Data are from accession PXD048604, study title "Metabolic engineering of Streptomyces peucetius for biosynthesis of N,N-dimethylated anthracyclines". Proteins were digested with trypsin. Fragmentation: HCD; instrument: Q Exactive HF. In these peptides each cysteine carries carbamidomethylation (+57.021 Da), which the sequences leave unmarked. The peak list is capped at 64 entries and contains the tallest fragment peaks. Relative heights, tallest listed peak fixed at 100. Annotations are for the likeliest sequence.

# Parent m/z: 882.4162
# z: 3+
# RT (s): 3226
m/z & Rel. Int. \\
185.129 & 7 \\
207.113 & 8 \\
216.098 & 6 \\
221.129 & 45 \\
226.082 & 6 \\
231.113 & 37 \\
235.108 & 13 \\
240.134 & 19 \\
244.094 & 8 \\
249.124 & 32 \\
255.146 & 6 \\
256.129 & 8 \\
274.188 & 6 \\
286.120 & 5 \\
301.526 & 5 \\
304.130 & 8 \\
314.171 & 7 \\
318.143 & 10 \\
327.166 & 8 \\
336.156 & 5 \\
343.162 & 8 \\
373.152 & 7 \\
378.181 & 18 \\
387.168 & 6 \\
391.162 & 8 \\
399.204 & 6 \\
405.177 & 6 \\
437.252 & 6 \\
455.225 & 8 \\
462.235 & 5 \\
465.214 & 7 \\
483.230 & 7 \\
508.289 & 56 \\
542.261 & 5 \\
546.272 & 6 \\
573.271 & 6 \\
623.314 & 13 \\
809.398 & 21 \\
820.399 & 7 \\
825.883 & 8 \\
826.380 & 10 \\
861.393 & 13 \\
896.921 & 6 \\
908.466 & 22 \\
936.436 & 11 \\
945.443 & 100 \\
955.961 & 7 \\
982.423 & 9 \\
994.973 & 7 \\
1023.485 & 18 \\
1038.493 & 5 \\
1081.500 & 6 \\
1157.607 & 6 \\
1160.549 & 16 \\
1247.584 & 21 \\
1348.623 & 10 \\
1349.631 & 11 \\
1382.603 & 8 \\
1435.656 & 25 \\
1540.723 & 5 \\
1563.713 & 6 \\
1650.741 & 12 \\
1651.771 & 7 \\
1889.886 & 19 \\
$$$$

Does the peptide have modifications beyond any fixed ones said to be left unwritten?
Nope.

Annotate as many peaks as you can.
{"y2": 274.19, "y3": 437.25, "y4": 508.29, "y5": 623.31, "y6": 809.40, "y7": 908.47, "y8": 1023.49, "y9": 1160.55, "y10": 1247.58, "y11": 1348.62, "y12": 1435.66, "y13": 1563.71, "y14": 1650.74, "y14++": 825.88, "y15++": 861.39, "y16++": 896.92, "y17": 1889.89, "y17++": 945.44, "y18++": 994.97, "y19++": 1038.49, "b2": 249.12, "b4": 483.23, "y17-H2O++": 936.44, "b2-H2O": 231.11, "b3-H2O": 378.18, "b4-H2O": 465.21, "a2": 221.13, "internal FS-CO": 207.11, "internal SQ": 216.10, "internal FS": 235.11, "internal PAA": 240.13, "internal TFS-H2O": 318.14, "internal PAAS": 327.17, "internal TFS": 336.16, "internal WDA": 373.15, "internal PAASQ": 455.23, "internal PAASQS": 542.26, "y14++ 13C": 826.38, "y11 13C": 1349.63}

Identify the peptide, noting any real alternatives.
FTFSSSVPAASQSTSHDVWDAYVR 99%

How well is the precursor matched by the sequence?
A theoretical m/z of 882.4137 puts the error at +2.8 ppm.

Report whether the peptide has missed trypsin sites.
No, none.

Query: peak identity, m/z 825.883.
It is y14++ at m/z 825.883: the last 14 residues (SQSTSHDVWDAYVR), charge 2+.

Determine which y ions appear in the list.
y2, y3, y4, y5, y6, y7, y8, y9, y10, y11, y12, y13, y14, y15, y16, y17, y18 and y19.